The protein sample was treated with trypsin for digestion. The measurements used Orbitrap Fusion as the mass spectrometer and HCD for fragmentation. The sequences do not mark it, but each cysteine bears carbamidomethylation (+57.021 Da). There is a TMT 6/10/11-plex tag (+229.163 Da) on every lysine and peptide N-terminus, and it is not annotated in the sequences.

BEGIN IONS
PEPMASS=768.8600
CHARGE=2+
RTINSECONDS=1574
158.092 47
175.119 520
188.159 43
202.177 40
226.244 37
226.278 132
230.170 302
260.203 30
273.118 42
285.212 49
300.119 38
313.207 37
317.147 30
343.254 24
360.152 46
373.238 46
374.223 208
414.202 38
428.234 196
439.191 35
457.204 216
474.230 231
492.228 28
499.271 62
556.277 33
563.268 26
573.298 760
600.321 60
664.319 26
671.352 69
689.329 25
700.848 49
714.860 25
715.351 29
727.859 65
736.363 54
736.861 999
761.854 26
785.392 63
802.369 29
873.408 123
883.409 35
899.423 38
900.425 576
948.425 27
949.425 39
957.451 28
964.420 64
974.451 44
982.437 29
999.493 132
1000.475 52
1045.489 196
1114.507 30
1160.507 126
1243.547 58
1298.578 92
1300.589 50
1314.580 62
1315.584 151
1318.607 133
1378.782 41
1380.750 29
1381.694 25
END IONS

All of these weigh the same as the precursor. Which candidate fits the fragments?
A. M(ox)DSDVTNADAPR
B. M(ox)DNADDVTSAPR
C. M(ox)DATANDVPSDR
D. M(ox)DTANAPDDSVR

C, which is M(ox)DATANDVPSDR. Count of matched b and y ions: 4 for A, 4 for B, 12 for C and 6 for D.

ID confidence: 99%
Peak identities: y1-NH3 (158.092), y1 (175.119), cleaved tag (230.170), y2-NH3 (273.118), int PSD (300.119), y3-NH3 (360.152), b2-CH4SO (428.234), y4-NH3 (457.204), y4 (474.230), b2 (492.228), b3-CH4SO (499.271), y5-NH3 (556.277), b3 (563.268), y5 (573.298), b4-CH4SO (600.321), b4 (664.319), b5-CH4SO (671.352), p-CH4SO++ (736.861), b6-CH4SO (785.392), y7 (802.369), y8 (873.408), b7-CH4SO (900.425), b7 (964.420), y9 (974.451), b8-CH4SO (999.493), y10 (1045.489), y11 (1160.507)